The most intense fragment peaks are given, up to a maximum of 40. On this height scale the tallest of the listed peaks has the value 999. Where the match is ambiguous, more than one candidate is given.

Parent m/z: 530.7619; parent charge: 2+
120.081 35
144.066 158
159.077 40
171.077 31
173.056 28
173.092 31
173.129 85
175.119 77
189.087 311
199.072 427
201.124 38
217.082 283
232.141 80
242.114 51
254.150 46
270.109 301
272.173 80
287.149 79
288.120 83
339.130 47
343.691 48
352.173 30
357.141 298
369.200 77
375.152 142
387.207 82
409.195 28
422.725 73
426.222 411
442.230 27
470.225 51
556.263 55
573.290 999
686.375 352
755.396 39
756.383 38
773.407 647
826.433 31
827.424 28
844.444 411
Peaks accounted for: 573.290 y5, 773.407 y7, 199.072 b2-H2O, 844.444 y8, 426.222 y4, 686.375 y6, 189.087 a2, 270.109 b3-H2O, 357.141 b4-H2O, 217.082 b2, 375.152 b4, 173.129 internal SI-CO, 288.120 b3, 387.207 y7^2, 232.141 y2, 287.149 y5^2, 369.200 y3, 175.119 y1, 422.725 y8^2, 556.263 y5-NH3, 470.225 b5-H2O, 343.691 y6^2, 159.077 internal AS, 755.396 y7-H2O, 756.383 y7-NH3, 201.124 internal SI, 120.081 imm. F, 826.433 y8-H2O, 173.092 internal TA, 352.173 y3-NH3, 827.424 y8-NH3, 409.195 y4-NH3
Putative peptide: DTASIFGHGR (prob. 99%)
Modifications: none | Molecular formula: C45H69N15O15 | Theoretical neutral mass: 1059.5098 Da | Share of listed intensity explained: 92% | Bonds covered: 8 of 9 | Peptide ends: one end was not made by the enzyme | Stretches of unproven order: D1-T2

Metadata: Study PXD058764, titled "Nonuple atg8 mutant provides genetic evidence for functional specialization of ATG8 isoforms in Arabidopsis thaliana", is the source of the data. Organism: Arabidopsis thaliana. Recorded for this sample: strain: Col-0; material: seedlings, 7-day-old; extract: streptavidin pull-down of biotinylated proteins, on-bead trypsin digest. Enzyme: trypsin. Setup: Orbitrap Exploris 480, HCD.